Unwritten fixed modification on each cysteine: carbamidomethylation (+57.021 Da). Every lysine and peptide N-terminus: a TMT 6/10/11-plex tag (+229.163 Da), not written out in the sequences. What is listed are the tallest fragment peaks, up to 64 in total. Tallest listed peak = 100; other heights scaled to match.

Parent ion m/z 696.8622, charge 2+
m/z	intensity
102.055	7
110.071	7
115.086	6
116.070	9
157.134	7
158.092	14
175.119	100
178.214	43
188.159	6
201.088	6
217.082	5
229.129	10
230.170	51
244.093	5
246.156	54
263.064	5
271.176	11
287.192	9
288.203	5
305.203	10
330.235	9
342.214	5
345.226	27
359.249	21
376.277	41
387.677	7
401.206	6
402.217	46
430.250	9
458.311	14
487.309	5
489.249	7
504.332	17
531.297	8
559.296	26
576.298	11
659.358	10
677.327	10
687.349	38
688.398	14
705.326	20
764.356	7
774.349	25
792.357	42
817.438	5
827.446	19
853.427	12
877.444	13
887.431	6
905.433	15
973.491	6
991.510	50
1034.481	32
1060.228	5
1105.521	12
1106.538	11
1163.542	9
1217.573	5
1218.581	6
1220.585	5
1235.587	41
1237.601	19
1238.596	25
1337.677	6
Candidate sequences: {"GN[Deamidated]SSESIEAIR": "99%"}
Mods: deamidation on N2
Molecular formula: C54[13C]4H98N15[15N]O23
Mass error: +0.2 ppm
Bonds covered: 10 of 10
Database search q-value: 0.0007
Measured neutral mass: 1391.710 Da
Stretches of unproven order: none
Peaks accounted for: 175.119: y1; 230.170: tag ion; 991.510: y9; 402.217: b2; 792.357: b6; 1034.481: b8; 774.349: b6-H2O; 705.326: b5; 905.433: b7; 688.398: y6; 158.092: y1-NH3; 877.444: a7; 1105.521: b9; 271.176: y2-NH3; 1106.538: y10; 677.327: a5; 287.192: b1; 764.356: a6; 489.249: b3; 102.055: Imm-E; 973.491: y9-H2O; 401.206: SIEA internal; 887.431: b7-H2O; 201.088: EA internal; 217.082: SE internal; 817.438: y7; 342.214: y3-NH3; 288.203: y2

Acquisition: The sample material stems from Mus musculus. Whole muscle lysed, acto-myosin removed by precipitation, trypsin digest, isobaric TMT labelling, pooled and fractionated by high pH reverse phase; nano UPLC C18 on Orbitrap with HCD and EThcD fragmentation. Proteolysis was carried out with trypsin. Acquisition: HCD on LTQ Orbitrap Elite.